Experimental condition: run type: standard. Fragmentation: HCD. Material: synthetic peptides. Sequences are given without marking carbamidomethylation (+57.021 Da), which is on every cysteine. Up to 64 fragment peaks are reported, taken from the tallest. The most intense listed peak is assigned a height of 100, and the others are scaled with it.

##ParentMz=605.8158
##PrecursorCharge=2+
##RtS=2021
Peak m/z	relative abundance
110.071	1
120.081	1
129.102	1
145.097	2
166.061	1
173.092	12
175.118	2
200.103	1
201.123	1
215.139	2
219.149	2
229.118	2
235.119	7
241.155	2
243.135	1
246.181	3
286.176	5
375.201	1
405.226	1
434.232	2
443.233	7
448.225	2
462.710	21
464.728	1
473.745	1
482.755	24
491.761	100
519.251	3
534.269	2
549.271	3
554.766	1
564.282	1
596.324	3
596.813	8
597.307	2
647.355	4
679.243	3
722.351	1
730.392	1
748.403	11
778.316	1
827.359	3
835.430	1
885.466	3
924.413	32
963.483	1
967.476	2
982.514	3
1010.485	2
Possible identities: {"LDPHTLEVMR": 0.99}
Molecular formula: C52H87N15O16S
Theoretical neutral mass: 1209.6176 Da
Matched intensity: 63%
Bonds covered: 8 of 9
Observed mass: 1209.617 Da
Stretches of unproven order: V8-M9
Peak annotations:
m/z 110.071: H immonium
m/z 175.118: y1
m/z 201.123: a2
m/z 215.139: internal TL
m/z 229.118: b2
m/z 235.119: internal PH
m/z 243.135: internal LE
m/z 405.226: y3
m/z 434.232: y7-H2O²⁺
m/z 443.233: y7²⁺
m/z 482.755: y8-H2O²⁺
m/z 491.761: y8²⁺
m/z 534.269: y4
m/z 549.271: y9²⁺
m/z 564.282: b5
m/z 596.813: p-H2O²⁺
m/z 597.307: p-NH3²⁺
m/z 647.355: y5
m/z 730.392: y6-H2O
m/z 748.403: y6
m/z 885.466: y7
m/z 982.514: y8